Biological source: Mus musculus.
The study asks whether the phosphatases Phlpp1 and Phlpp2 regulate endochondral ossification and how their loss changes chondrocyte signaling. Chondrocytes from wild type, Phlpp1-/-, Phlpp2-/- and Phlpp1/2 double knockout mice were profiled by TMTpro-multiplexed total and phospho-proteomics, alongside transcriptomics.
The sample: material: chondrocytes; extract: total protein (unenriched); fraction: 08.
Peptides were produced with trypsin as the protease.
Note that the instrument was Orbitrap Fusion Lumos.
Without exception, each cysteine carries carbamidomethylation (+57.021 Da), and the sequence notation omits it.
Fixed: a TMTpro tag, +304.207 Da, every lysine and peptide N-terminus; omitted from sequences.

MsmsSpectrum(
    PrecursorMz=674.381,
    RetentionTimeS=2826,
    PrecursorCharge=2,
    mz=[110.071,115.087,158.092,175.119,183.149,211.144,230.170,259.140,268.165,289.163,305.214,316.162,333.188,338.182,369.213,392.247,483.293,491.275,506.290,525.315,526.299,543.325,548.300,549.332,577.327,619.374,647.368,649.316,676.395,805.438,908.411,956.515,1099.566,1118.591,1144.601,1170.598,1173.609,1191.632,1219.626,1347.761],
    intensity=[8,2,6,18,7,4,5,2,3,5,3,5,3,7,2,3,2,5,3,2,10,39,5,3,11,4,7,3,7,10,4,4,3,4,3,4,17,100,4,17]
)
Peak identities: y1 +R = 175.119, y3 +GT = 333.188, y5 +PL = 543.325, y10 = 956.515, b1 +S = 392.247, b3 +GG = 506.290, b4 +A = 577.327, b5 +V = 676.395, b6 +E = 805.438, y1-NH3 = 158.092, y2-NH3 = 259.140, y3-NH3 = 316.162, y5-H2O = 525.315, y5-NH3 = 526.299, a4 = 549.332, precursor = 1347.761, internal PLG = 268.165, internal PLGT = 369.213, whole tag = 305.214
Best candidate: SGGAVEPLGTR - very high
Backbone bonds with an ion: 7 of 10 | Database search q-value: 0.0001